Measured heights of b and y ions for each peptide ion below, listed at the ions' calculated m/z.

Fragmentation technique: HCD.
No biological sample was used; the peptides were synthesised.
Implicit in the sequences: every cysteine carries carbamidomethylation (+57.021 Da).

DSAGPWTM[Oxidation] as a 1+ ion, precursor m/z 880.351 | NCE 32
166.053 15 y1
267.101 100 y2
331.125 18 b4
453.180 12 y3
550.233 83 y4
607.254 32 y5
614.257 20 b6
715.305 8 b7

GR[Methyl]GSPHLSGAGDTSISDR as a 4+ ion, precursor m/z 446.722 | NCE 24
175.119 10 y1
245.635 9 y4++
289.151 3 y5++
290.146 4 y2
303.659 13 b6++
339.674 3 y6++
360.201 9 b7++
372.199 2 b4
377.178 100 y3
397.188 5 y7++
403.199 3 b13+++
403.717 8 b8++
432.228 11 b9++
467.746 22 b10++
490.262 57 y4
496.257 29 b11++
553.771 81 b12++
577.294 30 y5
604.294 27 b13++
606.311 6 b6
647.810 22 b14++
678.342 3 y6
719.395 7 b7
806.427 2 b8

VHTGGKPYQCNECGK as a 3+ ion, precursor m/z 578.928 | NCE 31
147.113 4 y1
204.134 7 y2
237.135 74 b2
338.182 7 b3
339.190 1 b7++
364.165 10 y3
493.208 3 y4
578.232 13 y9++
580.320 1 b6
607.250 5 y5
642.279 6 y10++
670.790 4 y11++
686.309 2 b12++
699.300 25 y12++
749.824 100 y13++
767.281 14 y6
794.835 2 b14++
818.354 4 y14++
895.340 7 y7
1058.403 4 y8
1155.456 40 y9

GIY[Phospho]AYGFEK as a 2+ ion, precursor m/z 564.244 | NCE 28
147.113 9 y1
171.113 16 b2
276.155 7 y2
414.142 25 b3
423.224 5 y3
480.245 22 y4
485.180 11 b4
535.733 12 y8++
643.309 24 y5
648.243 2 b5
705.264 3 b6
714.346 27 y6
852.333 1 b7
957.375 100 y7

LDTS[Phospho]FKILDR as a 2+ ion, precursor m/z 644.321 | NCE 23
175.119 34 y1
229.118 7 b2
290.146 10 y2
330.166 4 b3
403.230 20 y3
479.742 9 y7++
497.164 6 b4
516.314 27 y4
530.265 100 y8++
587.779 28 y9++
772.328 8 b6
791.477 20 y6
885.412 12 b7
998.496 5 b8
1113.523 27 b9

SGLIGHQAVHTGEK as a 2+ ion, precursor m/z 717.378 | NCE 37
147.113 27 y1
258.145 100 b3
276.155 7 y2
333.177 37 y3
434.225 59 y4
503.757 20 y9++
532.268 11 y10++
565.309 19 b6
571.283 59 y5
670.352 12 y6
693.368 24 b7
741.389 31 y7
764.405 19 b8
863.473 32 b9
869.448 25 y8
1000.532 7 b10
1006.506 19 y9
1063.528 53 y10
1176.612 22 y11

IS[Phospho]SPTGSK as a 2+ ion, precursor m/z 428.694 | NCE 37
147.113 19 y1
234.145 28 y2
245.137 28 y5++
281.090 5 b2
291.166 69 y3
392.214 32 y4
489.267 100 y5
576.299 30 y6
743.297 5 y7

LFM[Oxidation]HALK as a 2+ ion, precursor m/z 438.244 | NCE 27
147.113 37 y1
260.197 14 y2
261.160 28 b2
308.168 6 y5++
308.649 2 b5++
331.234 15 y3
381.702 71 y6++
408.195 7 b3
468.293 31 y4
545.254 6 b4
615.328 100 y5
616.291 41 b5
729.375 23 b6
762.397 89 y6

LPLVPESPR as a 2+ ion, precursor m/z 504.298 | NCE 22
211.144 15 b2
293.153 6 y5++
324.228 17 b3
359.204 2 y3
423.297 41 b4
447.756 57 y8++
585.299 100 y5
684.367 13 y6
797.452 18 y7
894.504 3 y8

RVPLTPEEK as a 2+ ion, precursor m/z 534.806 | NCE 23
147.113 26 y1
256.177 9 b2
276.155 89 y2
405.198 1 y3
461.753 5 b8++
466.314 10 b4
502.251 41 y4
567.361 59 b5
603.298 6 y5
793.457 100 b7
813.435 11 y7
912.504 5 y8
922.499 41 b8

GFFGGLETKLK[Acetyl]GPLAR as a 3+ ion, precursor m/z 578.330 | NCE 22
205.097 15 b2
342.214 2 y6++
352.166 7 b3
398.756 1 y7++
409.187 4 b4
456.293 2 y4
462.803 2 y8++
466.208 1 b5
513.314 19 y5
577.848 25 y10++
579.293 3 b6
610.837 4 b11++
634.390 9 y11++
639.348 1 b12++
662.901 31 y12++
683.420 4 y6
691.412 100 y13++
708.335 1 b7
764.946 89 y14++
796.504 2 y7
937.478 1 b9

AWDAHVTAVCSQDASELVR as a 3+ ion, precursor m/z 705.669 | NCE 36
175.119 39 y1
258.124 7 b2
274.187 7 y2
373.151 8 b3
387.271 19 y3
516.314 17 y4
581.247 39 b5
603.346 50 y5
674.383 79 y6
680.315 34 b6
781.363 22 b7
789.410 100 y7
836.410 3 y15++
852.400 55 b8
917.469 24 y8
951.468 36 b9
1004.501 44 y9
1111.499 2 b10
1164.531 20 y10

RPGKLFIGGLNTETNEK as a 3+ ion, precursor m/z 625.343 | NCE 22
147.113 25 y1
276.155 6 y2
350.219 31 b6++
390.198 6 y3
406.761 100 b7++
418.193 6 y7++
435.271 19 b8++
439.278 6 b4
463.782 25 b9++
491.246 25 y4
520.324 69 b10++
552.362 25 b5
577.346 38 b11++
588.299 25 y11++
627.870 25 b12++
692.391 25 b13++
699.430 25 b6
721.336 50 y6
799.936 6 b15++
812.514 12 b7
835.379 75 y7
859.460 12 y16++
864.457 25 b16++
869.536 6 b8
926.557 12 b9
948.463 12 y8
1005.485 31 y9
1039.641 6 b10
1062.506 94 y10
1175.590 6 y11